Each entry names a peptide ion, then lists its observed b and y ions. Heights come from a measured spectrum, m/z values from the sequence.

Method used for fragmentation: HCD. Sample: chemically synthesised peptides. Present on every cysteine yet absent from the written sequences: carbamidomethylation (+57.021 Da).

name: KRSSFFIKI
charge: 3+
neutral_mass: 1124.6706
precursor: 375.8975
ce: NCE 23
ms2:
  - [132.102, 100, "y1"]
  - [260.197, 70, "y2"]
  - [260.678, 31, "y4++"]
  - [303.672, 28, "b5++"]
  - [334.213, 11, "y5++"]
  - [373.281, 60, "y3"]
  - [377.206, 31, "b6++"]
  - [433.748, 31, "b7++"]
  - [497.795, 63, "b8++"]
  - [499.295, 14, "y8++"]
  - [520.349, 90, "y4"]
  - [606.336, 20, "b5"]
  - [667.418, 13, "y5"]
  - [753.404, 44, "b6"]
  - [866.488, 94, "b7"]

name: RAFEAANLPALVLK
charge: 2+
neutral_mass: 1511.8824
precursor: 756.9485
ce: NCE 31
ms2:
  - [147.113, 56, "y1"]
  - [260.197, 86, "y2"]
  - [359.265, 29, "y3"]
  - [375.214, 3, "b3"]
  - [380.690, 14, "b7++"]
  - [437.233, 63, "b8++"]
  - [472.349, 12, "y4"]
  - [485.759, 39, "b9++"]
  - [504.257, 7, "b4"]
  - [521.277, 80, "b10++"]
  - [575.294, 5, "b5"]
  - [577.819, 43, "b11++"]
  - [627.354, 16, "b12++"]
  - [640.439, 26, "y6"]
  - [646.331, 8, "b6"]
  - [753.523, 2, "y7"]
  - [760.374, 45, "b7"]
  - [867.566, 3, "y8"]
  - [873.458, 100, "b8"]
  - [1009.640, 4, "y10"]
  - [1041.548, 93, "b10"]
  - [1154.632, 74, "b11"]
  - [1253.700, 76, "b12"]
  - [1356.789, 2, "y13"]
  - [1366.784, 31, "b13"]

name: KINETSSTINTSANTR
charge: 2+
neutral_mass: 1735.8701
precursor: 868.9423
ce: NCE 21
ms2:
  - [175.119, 29, "y1"]
  - [485.272, 53, "b4"]
  - [673.352, 41, "b6"]
  - [763.369, 100, "y7"]
  - [804.895, 74, "y15++"]
  - [861.431, 91, "b8"]
  - [977.501, 49, "y9"]
  - [1064.533, 61, "y10"]
  - [1088.558, 37, "b10"]
  - [1151.565, 35, "y11"]
  - [1189.606, 35, "b11"]
  - [1252.613, 71, "y12"]
  - [1381.655, 32, "y13"]
  - [1495.698, 70, "y14"]

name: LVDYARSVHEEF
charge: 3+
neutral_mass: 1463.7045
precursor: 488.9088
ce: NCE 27
ms2:
  - [166.086, 23, "y1"]
  - [213.160, 10, "b2"]
  - [295.129, 1, "y2"]
  - [328.187, 2, "b3"]
  - [424.171, 3, "y3"]
  - [487.738, 2, "y8++"]
  - [521.277, 3, "b9++"]
  - [561.230, 5, "y4"]
  - [569.270, 13, "y9++"]
  - [585.799, 2, "b10++"]
  - [626.783, 100, "y10++"]
  - [650.320, 3, "b11++"]
  - [676.318, 56, "y11++"]
  - [718.388, 3, "b6"]
  - [974.469, 1, "y8"]

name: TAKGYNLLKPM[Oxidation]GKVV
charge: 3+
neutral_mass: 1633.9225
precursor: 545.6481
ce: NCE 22
ms2:
  - [118.086, 11, "y1"]
  - [173.092, 20, "b2"]
  - [217.155, 53, "y2"]
  - [301.187, 12, "b3"]
  - [318.161, 5, "b6++"]
  - [323.683, 21, "y6++"]
  - [358.208, 4, "b4"]
  - [374.703, 10, "b7++"]
  - [387.731, 15, "y7++"]
  - [431.245, 9, "b8++"]
  - [444.273, 6, "y8++"]
  - [495.293, 12, "b9++"]
  - [521.272, 5, "b5"]
  - [557.836, 9, "y10++"]
  - [635.315, 7, "b6"]
  - [639.368, 7, "y11++"]
  - [646.359, 64, "y6"]
  - [667.879, 88, "y12++"]
  - [709.895, 100, "b13++"]
  - [731.926, 46, "y13++"]
  - [748.399, 16, "b7"]
  - [759.429, 23, "b14++"]
  - [774.454, 12, "y7"]
  - [861.483, 31, "b8"]
  - [989.578, 8, "b9"]

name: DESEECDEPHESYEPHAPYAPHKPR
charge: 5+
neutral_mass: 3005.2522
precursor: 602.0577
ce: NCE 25
ms2:
  - [245.077, 100, "b2"]
  - [272.172, 4, "y2"]
  - [317.693, 6, "y5++"]
  - [332.109, 12, "b3"]
  - [424.232, 34, "y11+++"]
  - [461.151, 4, "b4"]
  - [483.269, 25, "y8++"]
  - [518.788, 13, "y9++"]
  - [550.611, 9, "y14+++"]
  - [635.844, 19, "y11++"]
  - [639.311, 7, "y16+++"]
  - [671.662, 31, "y17+++"]
  - [714.677, 5, "y18+++"]
  - [753.019, 17, "y19+++"]
  - [806.362, 24, "y20+++"]
  - [849.377, 67, "y21+++"]
  - [889.934, 4, "y15++"]
  - [892.391, 5, "y22+++"]
  - [965.532, 10, "y8"]

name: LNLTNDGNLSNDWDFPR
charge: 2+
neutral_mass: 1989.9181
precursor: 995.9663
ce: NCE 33
ms2:
  - [175.119, 17, "y1"]
  - [228.134, 100, "b2"]
  - [272.172, 64, "y2"]
  - [341.218, 18, "b3"]
  - [419.240, 80, "y3"]
  - [442.266, 7, "b4"]
  - [534.267, 19, "y4"]
  - [556.309, 2, "b5"]
  - [671.336, 5, "b6"]
  - [720.346, 53, "y5"]
  - [728.357, 3, "b7"]
  - [825.861, 1, "y14++"]
  - [835.373, 24, "y6"]
  - [842.400, 3, "b8"]
  - [949.416, 26, "y7"]
  - [955.484, 3, "b9"]
  - [1036.448, 75, "y8"]
  - [1149.532, 31, "y9"]
  - [1263.575, 13, "y10"]
  - [1320.597, 42, "y11"]
  - [1435.624, 23, "y12"]
  - [1549.667, 31, "y13"]
  - [1650.714, 21, "y14"]
  - [1763.798, 3, "y15"]

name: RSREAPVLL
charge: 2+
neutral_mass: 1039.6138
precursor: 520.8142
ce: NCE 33
ms2:
  - [132.102, 16, "y1"]
  - [244.140, 2, "b2"]
  - [245.186, 46, "y2"]
  - [265.146, 13, "b4++"]
  - [300.664, 16, "b5++"]
  - [349.191, 17, "b6++"]
  - [398.725, 80, "b7++"]
  - [400.242, 21, "b3"]
  - [455.267, 100, "b8++"]
  - [529.284, 7, "b4"]
  - [600.321, 8, "b5"]
  - [697.374, 2, "b6"]
  - [796.442, 14, "b7"]
  - [884.520, 8, "y8"]
  - [909.526, 3, "b8"]

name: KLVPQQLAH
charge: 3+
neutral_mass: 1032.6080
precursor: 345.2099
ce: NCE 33
ms2:
  - [156.077, 100, "y1"]
  - [227.114, 26, "y2"]
  - [242.186, 4, "b2"]
  - [340.198, 8, "y3"]
  - [341.255, 37, "b3"]
  - [438.307, 2, "b4"]
  - [468.257, 1, "y4"]
  - [566.366, 3, "b5"]

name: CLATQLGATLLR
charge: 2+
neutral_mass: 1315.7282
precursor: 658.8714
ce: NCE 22
ms2:
  - [175.119, 10, "y1"]
  - [274.122, 59, "b2"]
  - [288.203, 7, "y2"]
  - [345.159, 51, "b3"]
  - [401.287, 7, "y3"]
  - [446.207, 17, "b4"]
  - [486.795, 3, "y9++"]
  - [502.335, 16, "y4"]
  - [522.314, 2, "y10++"]
  - [573.372, 12, "y5"]
  - [574.265, 18, "b5"]
  - [578.856, 2, "y11++"]
  - [630.393, 91, "y6"]
  - [687.349, 30, "b6"]
  - [743.477, 56, "y7"]
  - [744.371, 4, "b7"]
  - [815.408, 8, "b8"]
  - [871.536, 40, "y8"]
  - [916.456, 3, "b9"]
  - [972.584, 73, "y9"]
  - [1029.540, 3, "b10"]
  - [1043.621, 100, "y10"]
  - [1142.624, 3, "b11"]

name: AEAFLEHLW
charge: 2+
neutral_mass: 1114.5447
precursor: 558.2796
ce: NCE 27
ms2:
  - [201.087, 100, "b2"]
  - [205.097, 9, "y1"]
  - [272.124, 39, "b3"]
  - [318.181, 4, "y2"]
  - [349.187, 1, "y5++"]
  - [399.693, 1, "b7++"]
  - [419.193, 6, "b4"]
  - [422.721, 5, "y6++"]
  - [455.240, 18, "y3"]
  - [456.235, 3, "b8++"]
  - [458.240, 5, "y7++"]
  - [522.761, 1, "y8++"]
  - [532.277, 2, "b5"]
  - [584.283, 24, "y4"]
  - [661.319, 2, "b6"]
  - [697.367, 43, "y5"]
  - [798.378, 4, "b7"]
  - [844.435, 41, "y6"]
  - [911.462, 7, "b8"]
  - [915.472, 82, "y7"]
  - [1044.515, 3, "y8"]

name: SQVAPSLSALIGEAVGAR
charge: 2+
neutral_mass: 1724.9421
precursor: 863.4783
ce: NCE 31
ms2:
  - [175.119, 11, "y1"]
  - [216.098, 63, "b2"]
  - [303.178, 5, "y3"]
  - [315.166, 69, "b3"]
  - [386.203, 21, "b4"]
  - [473.283, 4, "y5"]
  - [659.347, 28, "y7"]
  - [670.880, 20, "y14++"]
  - [706.399, 14, "y15++"]
  - [772.431, 14, "y8"]
  - [885.515, 13, "y9"]
  - [956.552, 14, "y10"]
  - [1043.584, 26, "y11"]
  - [1156.668, 7, "y12"]
  - [1243.700, 8, "y13"]
  - [1340.753, 100, "y14"]
  - [1411.790, 23, "y15"]
  - [1510.859, 10, "y16"]

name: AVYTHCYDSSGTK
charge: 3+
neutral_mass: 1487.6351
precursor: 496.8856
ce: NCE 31
ms2:
  - [147.113, 11, "y1"]
  - [171.113, 25, "b2"]
  - [248.160, 3, "y2"]
  - [305.182, 4, "y3"]
  - [392.214, 5, "y4"]
  - [459.187, 1, "y8++"]
  - [479.246, 14, "y5"]
  - [527.717, 83, "y9++"]
  - [578.240, 35, "y10++"]
  - [594.273, 8, "y6"]
  - [621.248, 2, "b11++"]
  - [659.772, 100, "y11++"]
  - [709.306, 12, "y12++"]
  - [757.336, 13, "y7"]
  - [917.367, 29, "y8"]
  - [1054.426, 9, "y9"]
  - [1155.474, 1, "y10"]

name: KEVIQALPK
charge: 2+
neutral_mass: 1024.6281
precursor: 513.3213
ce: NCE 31
ms2:
  - [147.113, 11, "y1"]
  - [244.166, 100, "y2"]
  - [258.145, 7, "b2"]
  - [299.682, 3, "b5++"]
  - [335.200, 2, "b6++"]
  - [357.213, 7, "b3"]
  - [357.250, 6, "y3"]
  - [428.287, 7, "y4"]
  - [470.297, 5, "b4"]
  - [556.345, 11, "y5"]
  - [598.356, 4, "b5"]
  - [768.498, 32, "y7"]
  - [782.477, 26, "b7"]
  - [879.530, 2, "b8"]
  - [897.540, 33, "y8"]